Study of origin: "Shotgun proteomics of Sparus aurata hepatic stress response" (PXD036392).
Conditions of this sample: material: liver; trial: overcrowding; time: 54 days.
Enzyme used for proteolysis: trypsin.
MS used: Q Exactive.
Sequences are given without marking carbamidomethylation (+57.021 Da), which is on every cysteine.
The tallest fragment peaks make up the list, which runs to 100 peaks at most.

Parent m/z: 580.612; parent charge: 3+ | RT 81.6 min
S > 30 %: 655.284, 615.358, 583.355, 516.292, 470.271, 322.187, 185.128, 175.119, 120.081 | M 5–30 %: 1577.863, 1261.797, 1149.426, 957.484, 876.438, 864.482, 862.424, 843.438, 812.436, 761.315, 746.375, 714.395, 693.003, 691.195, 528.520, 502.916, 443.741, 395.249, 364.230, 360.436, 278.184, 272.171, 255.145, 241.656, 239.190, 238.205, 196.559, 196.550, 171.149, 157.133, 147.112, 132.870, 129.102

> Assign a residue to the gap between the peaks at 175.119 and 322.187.
Peak-to-peak difference 147.068; matches phenylalanine (F), residue mass 147.068.

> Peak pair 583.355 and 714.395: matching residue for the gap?
The gap equals 131.040 and corresponds to methionine (M), which has a residue mass of 131.040.

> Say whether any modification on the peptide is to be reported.
Modifications to report: none.

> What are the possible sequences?
#1 VRVDIMENQSMDFR, probability 99%

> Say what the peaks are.
b2-NH3++ = 120.081, y1 = 175.119, y2 = 322.187, b4 = 470.271, b5 = 583.355, y5 = 655.284, b6 = 714.395, b7 = 843.438, b8 = 957.484

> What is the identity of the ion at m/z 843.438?
Identity of m/z 843.438: b7 - the first 7 residues (VRVDIME), charge 1+.

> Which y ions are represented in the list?
y1, y2 and y5.

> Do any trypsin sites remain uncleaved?
1 in total, after R2.

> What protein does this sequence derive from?
glutathione transferase (GSTM3, A0A671TME4), residues 95 to 108.